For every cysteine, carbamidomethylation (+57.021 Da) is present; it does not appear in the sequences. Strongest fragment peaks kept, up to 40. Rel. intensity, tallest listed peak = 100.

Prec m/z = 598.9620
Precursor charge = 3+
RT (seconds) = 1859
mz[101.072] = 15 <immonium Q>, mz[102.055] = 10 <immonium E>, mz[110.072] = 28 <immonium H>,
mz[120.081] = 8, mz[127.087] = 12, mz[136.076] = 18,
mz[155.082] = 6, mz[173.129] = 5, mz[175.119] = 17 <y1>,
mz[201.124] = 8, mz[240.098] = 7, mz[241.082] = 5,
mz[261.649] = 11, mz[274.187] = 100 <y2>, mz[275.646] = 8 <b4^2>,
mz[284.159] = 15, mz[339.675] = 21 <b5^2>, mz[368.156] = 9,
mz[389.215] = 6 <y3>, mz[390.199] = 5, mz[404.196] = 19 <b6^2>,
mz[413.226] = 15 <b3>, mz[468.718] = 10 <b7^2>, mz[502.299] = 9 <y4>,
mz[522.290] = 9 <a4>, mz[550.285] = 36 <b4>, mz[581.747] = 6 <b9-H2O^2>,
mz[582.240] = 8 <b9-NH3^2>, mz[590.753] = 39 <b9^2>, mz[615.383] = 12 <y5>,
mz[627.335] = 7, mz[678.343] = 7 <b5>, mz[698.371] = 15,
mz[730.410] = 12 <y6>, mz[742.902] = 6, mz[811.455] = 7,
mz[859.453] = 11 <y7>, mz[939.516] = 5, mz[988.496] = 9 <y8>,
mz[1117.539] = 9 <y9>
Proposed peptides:
1. RQQHQEEEDILDVR: secure
Modifications: none
Chemical formula: C73H119N25O28
Monoisotopic mass: 1793.8656 Da
Error: -0.8 ppm
Share of listed intensity explained: 73%
Protein match: G patch domain-containing protein 4 (GPATCH4, Q5T3I0)
Neutral mass: 1793.864 Da
Order not fixed by the main ion series: R1-Q3

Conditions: Material from Homo sapiens was analysed. The study maps arginine methylation sites across the human proteome in HEK293 cells. Methyl-arginine peptides were enriched from lysates prepared with guanidine hydrochloride or RIPA buffer in two experiments, each fractionated into 14 fractions. SILAC experiments compared knockdown of PRMT1, PRMT4 or PRMT5, or treatment with an EPZ PRMT inhibitor, against control cells at proteome and methyl-peptide level. Experimental condition: strain: HEK293; material: cells; method: SILAC labelling; fraction: 05. The protease here was trypsin. Fragmentation was carried out by HCD.